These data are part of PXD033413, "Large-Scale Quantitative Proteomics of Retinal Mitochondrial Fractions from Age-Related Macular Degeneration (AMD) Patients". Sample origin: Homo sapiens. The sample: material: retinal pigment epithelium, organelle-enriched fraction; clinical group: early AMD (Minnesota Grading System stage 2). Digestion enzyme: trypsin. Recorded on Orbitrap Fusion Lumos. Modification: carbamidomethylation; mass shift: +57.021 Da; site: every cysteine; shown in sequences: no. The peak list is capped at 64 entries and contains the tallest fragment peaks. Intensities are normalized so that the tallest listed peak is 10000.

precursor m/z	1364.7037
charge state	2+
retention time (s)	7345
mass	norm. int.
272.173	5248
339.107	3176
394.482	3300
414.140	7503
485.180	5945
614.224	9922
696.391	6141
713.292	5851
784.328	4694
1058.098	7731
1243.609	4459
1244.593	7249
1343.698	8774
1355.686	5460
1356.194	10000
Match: CAQ[Ammonia-loss]AAEVAATVPGAGVGNVGLRPPMVPR (35%)
Neutral mass: 2727.393 Da
Fragment matches: y2 at 272.173, b4 at 414.140, b5 at 485.180, b6 at 614.224, y6 at 696.391, b7 at 713.292, b8 at 784.328, y22²⁺ at 1058.098, parent-H2O²⁺ at 1355.686, parent-NH3²⁺ at 1356.194